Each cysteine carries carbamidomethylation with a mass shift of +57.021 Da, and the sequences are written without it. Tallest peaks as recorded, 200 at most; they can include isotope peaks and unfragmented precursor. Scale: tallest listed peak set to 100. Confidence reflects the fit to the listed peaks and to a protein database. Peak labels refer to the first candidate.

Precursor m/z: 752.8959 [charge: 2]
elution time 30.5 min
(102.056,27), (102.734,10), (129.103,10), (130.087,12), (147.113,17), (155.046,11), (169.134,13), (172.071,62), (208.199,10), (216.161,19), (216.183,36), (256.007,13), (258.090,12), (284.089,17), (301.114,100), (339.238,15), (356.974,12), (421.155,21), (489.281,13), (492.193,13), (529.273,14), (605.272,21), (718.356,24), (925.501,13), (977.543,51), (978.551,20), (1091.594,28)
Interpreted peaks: 147.113: y1; 977.543: y8; 489.281: y8^2; 1091.594: y9; 172.071: b2; 301.114: b3; 129.103: y1-H2O; 130.087: y1-NH3; 155.046: b2-NH3; 284.089: b3-NH3; 258.090: int. PC; 421.155: int. PCY; 492.193: int. PCYA; 605.272: int. PCYAL; 718.356: int. PCYALL; 102.056: imm(E); 978.551: y8 13C
Top candidate: NGEINPCYALLIK
Estimated probability: 90%
Also possible: n/a
Precursor error: +1.1 ppm
Cleavages seen: 5 of 12
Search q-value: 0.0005
Protein: Uncharacterized protein (H312_00599, A0A059F4R1)
Position in protein: 96-108
Species: Anncaliia algerae
Order not shown by the fragments: N1-G2, P6-I12

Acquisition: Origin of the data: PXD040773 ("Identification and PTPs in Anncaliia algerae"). The sample was obtained from Anncaliia algerae. Recorded for this sample: material: purified polar tubes from germinated spores; extract: sequential extract: 2.5% SDS, then 2.5% SDS with 100 mM DTT. Enzyme used for proteolysis: trypsin. The measurements used Q Exactive HF as the mass spectrometer and HCD for fragmentation.